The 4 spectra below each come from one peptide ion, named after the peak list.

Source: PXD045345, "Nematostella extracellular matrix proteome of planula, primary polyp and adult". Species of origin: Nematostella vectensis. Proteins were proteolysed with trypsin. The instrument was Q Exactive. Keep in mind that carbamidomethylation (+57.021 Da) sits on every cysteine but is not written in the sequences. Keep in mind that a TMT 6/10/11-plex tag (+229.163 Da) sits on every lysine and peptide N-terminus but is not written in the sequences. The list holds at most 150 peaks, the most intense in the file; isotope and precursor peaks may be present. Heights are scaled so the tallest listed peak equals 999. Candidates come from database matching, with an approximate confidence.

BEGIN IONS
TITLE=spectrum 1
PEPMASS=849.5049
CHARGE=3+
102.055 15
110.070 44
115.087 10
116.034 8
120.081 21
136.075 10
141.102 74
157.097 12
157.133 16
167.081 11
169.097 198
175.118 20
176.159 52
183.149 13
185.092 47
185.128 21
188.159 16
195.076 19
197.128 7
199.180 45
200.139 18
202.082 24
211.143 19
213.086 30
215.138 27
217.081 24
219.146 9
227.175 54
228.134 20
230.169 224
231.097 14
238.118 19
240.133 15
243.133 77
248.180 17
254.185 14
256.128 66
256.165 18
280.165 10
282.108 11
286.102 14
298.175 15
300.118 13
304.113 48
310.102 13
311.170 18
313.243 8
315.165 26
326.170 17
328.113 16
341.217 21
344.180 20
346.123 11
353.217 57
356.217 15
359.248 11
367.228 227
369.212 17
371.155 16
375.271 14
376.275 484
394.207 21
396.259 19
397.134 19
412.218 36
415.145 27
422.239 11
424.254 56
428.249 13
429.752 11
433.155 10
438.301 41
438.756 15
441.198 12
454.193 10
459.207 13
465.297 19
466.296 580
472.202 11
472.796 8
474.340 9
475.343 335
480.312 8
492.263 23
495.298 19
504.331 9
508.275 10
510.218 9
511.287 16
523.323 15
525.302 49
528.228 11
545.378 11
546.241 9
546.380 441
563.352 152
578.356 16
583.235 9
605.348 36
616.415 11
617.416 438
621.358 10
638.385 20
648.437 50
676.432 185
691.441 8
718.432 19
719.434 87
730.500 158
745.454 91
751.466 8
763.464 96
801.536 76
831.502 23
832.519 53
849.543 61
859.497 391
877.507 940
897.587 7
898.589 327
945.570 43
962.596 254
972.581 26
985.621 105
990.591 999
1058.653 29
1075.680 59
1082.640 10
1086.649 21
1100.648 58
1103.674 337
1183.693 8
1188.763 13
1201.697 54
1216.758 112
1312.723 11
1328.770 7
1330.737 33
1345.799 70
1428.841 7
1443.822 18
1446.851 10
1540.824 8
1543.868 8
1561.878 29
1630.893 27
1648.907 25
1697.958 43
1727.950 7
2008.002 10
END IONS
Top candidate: HVPLSNLLLETDSPALAAVK (secure)
Calculated mass: 2545.4885 Da; Precursor error: +1.7 ppm; Intensity explained: 89%
Annotation: b7 990.591; b6 877.507; b2 466.296; y1 376.275; y3 546.380; y4 617.416; b6-H2O 859.497; b8 1103.674; y2 475.343; y7 898.589; a7 962.596; b1 367.228; whole tag 230.169; internal PA 169.097; b4 676.432; y5 730.500; b3 563.352; b9 1216.758; y8 985.621; b5 763.464; b5-H2O 745.454; internal LE 243.133; y6 801.536; internal PA-CO 141.102; b10 1345.799; internal SPA 256.128; a8 1075.680; y9 1100.648; internal PALA 353.217; internal PALAA 424.254; y10 1201.697; internal LL 227.175; a4 648.437; internal PLSNL 525.302; internal TDS 304.113; internal SP 185.092; internal LL-CO 199.180; imm H 110.070; a2 438.301; internal PLSN 412.218; y11 1330.737; internal ET-H2O 213.086; b12 1561.878; internal LE-CO 215.138; b13-H2O 1630.893; b7-H2O 972.581; internal LSN 315.165; b13 1648.907; internal TD 217.081; internal SN 202.082; internal AL 185.128; b8-NH3 1086.649; internal NLL 341.217; internal PLSNLL 638.385; internal LET 344.180; internal NL 228.134; internal SPA-H2O 238.118; internal PL 211.143; y12 1443.822; internal ALA 256.165; internal NL-CO 200.139; internal LET-H2O 326.170; internal SPAL 369.212; internal ETD-H2O 328.113; internal DSPA 371.155; internal AL-CO 157.133; imm E 102.055; internal LLE 356.217; internal PLS 298.175; internal PALAAV 523.323; internal TDS-H2O 286.102; internal ET 231.097; internal PL-CO 183.149; internal DSP 300.118; a9 1188.763; internal LSNL 428.249; internal LETD 459.207; internal SP-CO 157.097; internal DSP-H2O 282.108; y1-NH3 359.248; internal SP-H2O 167.081; y11-H2O 1312.723; internal ETD 346.123; internal PLS-H2O 280.165; y9-H2O 1082.640; b11 1446.851; internal ETDS 433.155; b12-H2O 1543.868; y10-H2O 1183.693; b10-NH3 1328.770; b14-H2O 1727.950; b11-H2O 1428.841; internal VP 197.128

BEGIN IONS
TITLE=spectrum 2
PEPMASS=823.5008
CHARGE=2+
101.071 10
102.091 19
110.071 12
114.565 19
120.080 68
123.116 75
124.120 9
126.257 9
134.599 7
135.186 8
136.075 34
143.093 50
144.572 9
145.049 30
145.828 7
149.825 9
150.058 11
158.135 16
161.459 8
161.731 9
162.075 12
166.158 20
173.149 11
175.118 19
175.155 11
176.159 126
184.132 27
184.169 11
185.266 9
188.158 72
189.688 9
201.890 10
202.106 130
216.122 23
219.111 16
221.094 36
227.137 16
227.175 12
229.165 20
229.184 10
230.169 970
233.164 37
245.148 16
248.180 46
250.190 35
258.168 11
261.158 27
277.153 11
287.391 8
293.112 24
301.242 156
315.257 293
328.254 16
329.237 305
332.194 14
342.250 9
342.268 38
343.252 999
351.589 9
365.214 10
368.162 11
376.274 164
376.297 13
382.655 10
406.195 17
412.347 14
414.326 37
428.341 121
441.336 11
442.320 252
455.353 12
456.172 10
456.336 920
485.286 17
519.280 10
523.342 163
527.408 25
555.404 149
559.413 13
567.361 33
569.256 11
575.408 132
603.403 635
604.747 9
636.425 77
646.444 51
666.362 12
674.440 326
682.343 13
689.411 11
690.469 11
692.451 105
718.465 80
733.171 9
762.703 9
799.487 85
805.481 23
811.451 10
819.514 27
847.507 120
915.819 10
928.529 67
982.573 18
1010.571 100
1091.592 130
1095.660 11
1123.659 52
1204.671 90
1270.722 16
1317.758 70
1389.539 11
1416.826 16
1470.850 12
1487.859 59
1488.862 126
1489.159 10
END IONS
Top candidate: VIIYEYLFK (secure)
Calculated mass: 1644.9897 Da; Precursor error: -1.6 ppm; Intensity explained: 39%
Annotation: whole tag 230.169; b1 329.237; b2 442.320; y1 376.274; y2 523.342; a1 301.242; b3 555.404; y6 1091.592; b5 847.507; b6 1010.571; y7 1204.671; y4 799.487; b4 718.465; y3 636.425; y8 1317.758; imm F 120.080; y5 928.529; b7 1123.659; a2 414.326; imm Y 136.075; a5 819.514; a3 527.408; a6 982.573; internal IYE 406.195; b8 1270.722; a4 690.469; a7 1095.660; internal IYEY 569.256; internal YEY 456.172; internal IIYE 519.280

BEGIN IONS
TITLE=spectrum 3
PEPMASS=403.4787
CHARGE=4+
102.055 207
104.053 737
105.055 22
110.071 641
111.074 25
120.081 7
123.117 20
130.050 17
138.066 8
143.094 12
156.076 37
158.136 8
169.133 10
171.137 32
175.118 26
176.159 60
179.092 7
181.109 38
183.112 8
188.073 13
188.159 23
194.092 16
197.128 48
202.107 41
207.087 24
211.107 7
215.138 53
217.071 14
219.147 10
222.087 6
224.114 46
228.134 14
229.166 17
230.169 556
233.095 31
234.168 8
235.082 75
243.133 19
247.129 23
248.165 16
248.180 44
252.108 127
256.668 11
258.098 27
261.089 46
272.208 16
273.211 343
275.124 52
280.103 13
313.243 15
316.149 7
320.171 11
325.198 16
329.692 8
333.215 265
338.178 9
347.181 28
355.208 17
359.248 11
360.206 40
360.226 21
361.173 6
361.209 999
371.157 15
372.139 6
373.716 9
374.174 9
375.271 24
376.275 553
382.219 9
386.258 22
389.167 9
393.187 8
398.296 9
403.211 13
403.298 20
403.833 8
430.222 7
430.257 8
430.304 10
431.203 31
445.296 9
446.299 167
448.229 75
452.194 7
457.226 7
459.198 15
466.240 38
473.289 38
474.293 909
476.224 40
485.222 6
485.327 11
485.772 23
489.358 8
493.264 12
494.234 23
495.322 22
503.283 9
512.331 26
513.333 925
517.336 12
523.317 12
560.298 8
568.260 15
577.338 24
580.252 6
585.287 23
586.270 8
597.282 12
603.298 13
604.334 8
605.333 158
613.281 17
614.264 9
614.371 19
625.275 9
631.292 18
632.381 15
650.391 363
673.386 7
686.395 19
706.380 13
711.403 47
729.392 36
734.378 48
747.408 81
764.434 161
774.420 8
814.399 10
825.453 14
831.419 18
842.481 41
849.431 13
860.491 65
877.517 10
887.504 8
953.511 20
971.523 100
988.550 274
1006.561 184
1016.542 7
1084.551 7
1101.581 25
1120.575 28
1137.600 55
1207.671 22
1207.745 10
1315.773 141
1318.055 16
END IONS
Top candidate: MLMELNHHK (secure)
Calculated mass: 1609.8838 Da; Precursor error: +1.2 ppm; Intensity explained: 76%
Annotation: b1 361.209; y2 513.333; b2 474.293; imm M 104.053; imm H 110.071; whole tag 230.169; y1 376.275; y3 650.391; y6-H2O 988.550; a1 333.215; imm E 102.055; y6 1006.561; a2 446.299; y4 764.434; b3 605.333; internal NH 252.108; y4-NH3 747.408; y5-NH3 860.491; y7 1137.600; internal EL-CO 215.138; internal HH 275.124; b4 734.378; internal NH-CO 224.114; internal ME 261.089; internal ME-CO 233.095; y7-NH3 1120.575; imm H 13C 111.074; a3 577.338; internal ELNH 494.234; internal HH-CO 247.129; y2-H2O 495.322; imm M 13C 105.055; internal EL 243.133; y3-H2O 632.381; internal LN 228.134; a4 706.380; y1-NH3 359.248; y5 877.517; internal NHH 389.167; internal LME 374.174; y7-H2O++ 560.298

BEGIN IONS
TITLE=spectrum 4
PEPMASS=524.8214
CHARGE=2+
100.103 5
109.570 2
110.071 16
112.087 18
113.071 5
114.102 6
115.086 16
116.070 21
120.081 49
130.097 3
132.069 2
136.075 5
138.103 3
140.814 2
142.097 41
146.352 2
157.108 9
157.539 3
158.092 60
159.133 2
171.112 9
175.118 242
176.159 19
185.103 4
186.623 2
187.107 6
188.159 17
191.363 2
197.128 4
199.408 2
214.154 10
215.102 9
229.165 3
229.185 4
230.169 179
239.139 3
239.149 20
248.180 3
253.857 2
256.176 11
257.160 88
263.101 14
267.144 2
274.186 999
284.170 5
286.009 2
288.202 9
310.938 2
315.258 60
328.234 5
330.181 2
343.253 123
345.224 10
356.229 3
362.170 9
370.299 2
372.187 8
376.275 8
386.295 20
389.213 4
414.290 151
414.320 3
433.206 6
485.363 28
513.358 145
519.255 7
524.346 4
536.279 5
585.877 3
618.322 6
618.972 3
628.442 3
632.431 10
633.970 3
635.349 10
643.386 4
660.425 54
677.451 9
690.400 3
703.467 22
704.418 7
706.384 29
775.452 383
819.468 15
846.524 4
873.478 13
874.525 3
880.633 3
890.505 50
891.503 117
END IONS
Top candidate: LAVFDVR (secure)
Calculated mass: 1047.6280 Da; Precursor error: +0.3 ppm; Intensity explained: 84%
Annotation: y2 274.186; b5 775.452; y1 175.118; whole tag 230.169; b2 414.290; b3 513.358; b1 343.253; y2-NH3 257.160; a1 315.258; y1-NH3 158.092; b4 660.425; imm F 120.081; y6 706.384; a3 485.363; a2 386.295; imm R-NH3 112.087; internal FD 263.101; y2-H2O 256.176; a4 632.431; y5 635.349; internal DV 215.102; internal AV 171.112; y1-H2O 157.108; internal VFD 362.170; y3-NH3 372.187; y4-NH3 519.255; internal AVFD 433.206; internal DV-CO 187.107; y5-NH3 618.322; y4 536.279; y3 389.213; a6 846.524; b6 874.525